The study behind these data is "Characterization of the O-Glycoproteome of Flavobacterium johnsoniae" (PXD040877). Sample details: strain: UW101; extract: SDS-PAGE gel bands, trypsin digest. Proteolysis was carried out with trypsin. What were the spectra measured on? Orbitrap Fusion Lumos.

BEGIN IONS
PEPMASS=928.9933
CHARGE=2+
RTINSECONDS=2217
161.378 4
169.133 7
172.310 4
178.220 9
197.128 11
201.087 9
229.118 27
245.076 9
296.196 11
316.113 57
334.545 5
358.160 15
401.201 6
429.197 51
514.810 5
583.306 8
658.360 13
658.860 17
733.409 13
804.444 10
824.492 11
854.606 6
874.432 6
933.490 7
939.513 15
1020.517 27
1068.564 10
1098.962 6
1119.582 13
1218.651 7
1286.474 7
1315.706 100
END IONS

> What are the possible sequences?
IDEALPVVSEAKLDETK, confident

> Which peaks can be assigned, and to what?
733.409 → y6
804.444 → y7 +A
933.490 → y8 +E
1020.517 → y9 +S
1119.582 → y10 +V
1218.651 → y11 +V
1315.706 → y12 +P
658.360 → y12 2+
229.118 → b2 +ID
358.160 → b3 +E
429.197 → b4 +A
401.201 → a4
169.133 → internal-PV-CO
197.128 → internal-PV
201.087 → internal-EA
245.076 → internal-DE
296.196 → internal-PVV
316.113 → internal-DEA
583.306 → internal-PVVSEA
658.860 → y12 2+ M+1

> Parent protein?
Cytochrome c biogenesis protein, transmembrane region (Fjoh_2139, A5FHZ7), residues 167 to 183.

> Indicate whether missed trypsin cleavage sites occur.
1, located after K12.